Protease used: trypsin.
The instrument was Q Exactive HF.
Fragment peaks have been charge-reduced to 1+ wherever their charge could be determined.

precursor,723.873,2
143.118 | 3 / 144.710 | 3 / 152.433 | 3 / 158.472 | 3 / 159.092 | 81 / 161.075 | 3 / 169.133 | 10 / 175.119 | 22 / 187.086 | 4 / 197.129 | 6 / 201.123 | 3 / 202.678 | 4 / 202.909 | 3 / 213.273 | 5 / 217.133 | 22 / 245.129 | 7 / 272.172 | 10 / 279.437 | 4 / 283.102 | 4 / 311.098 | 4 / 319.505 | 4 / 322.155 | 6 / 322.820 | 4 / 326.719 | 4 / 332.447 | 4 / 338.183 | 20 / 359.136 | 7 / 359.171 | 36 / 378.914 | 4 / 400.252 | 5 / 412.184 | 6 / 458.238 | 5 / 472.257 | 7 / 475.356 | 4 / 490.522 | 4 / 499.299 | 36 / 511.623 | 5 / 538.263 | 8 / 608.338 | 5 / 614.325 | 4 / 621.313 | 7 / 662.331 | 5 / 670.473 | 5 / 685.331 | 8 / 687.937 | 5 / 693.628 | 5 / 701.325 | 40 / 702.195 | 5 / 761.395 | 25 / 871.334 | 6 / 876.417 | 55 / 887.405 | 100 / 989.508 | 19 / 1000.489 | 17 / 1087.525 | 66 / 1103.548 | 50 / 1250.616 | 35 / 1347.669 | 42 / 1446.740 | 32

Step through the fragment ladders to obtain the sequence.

Neutral precursor mass: 1445.731 Da, from m/z 723.873 at charge 2+.

Here is the y series, read from the C-terminus and starting from water plus a proton (19.018):
y1 175.119: +156.101 = R
y2 272.172: +97.053 = P
y4 499.299: +227.127 = a gap, perhaps A + R, or L/I + N, or Q + V
y5 614.325: +115.026 = D
y6 761.395: +147.070 = F
y7 876.417: +115.022 = D
y8 989.508: +113.091 = L/I
y9 1103.548: +114.040 = N
y10 1250.616: +147.068 = F
y11 1347.669: +97.053 = P
Gap from the last y ion to MH+: 99.07 = V

b series (read from the N-terminus; start 1.007, a proton):
b2 197.129: +196.122 = a gap, perhaps P + V
b4 458.238: +261.109 = a gap, perhaps F + N

These singly charged ions give only part of the sequence: VPFNLDFD[227.127 Da]PR. L is written for L/I.

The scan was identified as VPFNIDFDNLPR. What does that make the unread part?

227.127 = NL (calculated 227.127)
Calculated mass 1445.730 Da; observed 1445.731 Da.

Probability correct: 99%
Matched peaks: 169.133 is a2; 175.119 is y1; 197.129 is b2; 272.172 is y2; 359.171 is internal PFN; 458.238 is b4; 472.257 is internal PFNI; 499.299 is y4; 614.325 is y5; 761.395 is y6; 876.417 is y7; 989.508 is y8; 1103.548 is y9; 1250.616 is y10; 1347.669 is y11; 1446.740 is precursor